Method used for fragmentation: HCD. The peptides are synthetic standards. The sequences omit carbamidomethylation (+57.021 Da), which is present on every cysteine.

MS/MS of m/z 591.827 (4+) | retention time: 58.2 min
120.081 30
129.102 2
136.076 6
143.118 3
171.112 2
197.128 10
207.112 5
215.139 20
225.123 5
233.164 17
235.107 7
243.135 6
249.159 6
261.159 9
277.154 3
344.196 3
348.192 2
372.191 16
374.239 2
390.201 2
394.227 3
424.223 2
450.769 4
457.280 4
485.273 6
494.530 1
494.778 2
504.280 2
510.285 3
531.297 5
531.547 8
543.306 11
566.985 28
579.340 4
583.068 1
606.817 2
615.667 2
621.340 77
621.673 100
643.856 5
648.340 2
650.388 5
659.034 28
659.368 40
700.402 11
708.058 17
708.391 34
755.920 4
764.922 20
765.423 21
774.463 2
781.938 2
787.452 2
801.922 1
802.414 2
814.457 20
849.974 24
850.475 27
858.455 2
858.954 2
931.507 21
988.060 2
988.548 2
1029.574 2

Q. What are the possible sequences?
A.
  ELFLYAVELEKELHYINLK, high, 99%

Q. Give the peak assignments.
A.
y3: 374.239
y5: 650.388
y6: 787.452
y6++: 394.227
y7++: 450.769
y8: 1029.574
y9++: 579.340
y10++: 643.856
y11++: 700.402
y12++: 764.922
y12+++: 510.285
y13++: 814.457
y13+++: 543.306
y14++: 849.974
y14+++: 566.985
y15++: 931.507
y15+++: 621.340
y16+++: 659.034
y16++++: 494.530
y17+++: 708.058
y17++++: 531.297
b2: 243.135
b3: 390.201
y1-H2O: 129.102
y12-H2O++: 755.920
b2-H2O: 225.123
b3-H2O: 372.191
b4-H2O: 485.273
b5-H2O: 648.340
a2: 215.139
int. AV-CO: 143.118
int. AV: 171.112
int. YA-CO: 207.112
int. LF-CO: 233.164
int. YA: 235.107
int. LY-CO: 249.159
int. LF: 261.159
int. LY: 277.154
int. LYA: 348.192
int. FLY: 424.223
int. YINL: 504.280
immonium F: 120.081
immonium Y: 136.076
y16++++ 13C: 494.778
y17++++ 13C: 531.547
y15+++ 13C: 621.673
y16+++ 13C: 659.368
y17+++ 13C: 708.391
y12++ 13C: 765.423
y14++ 13C: 850.475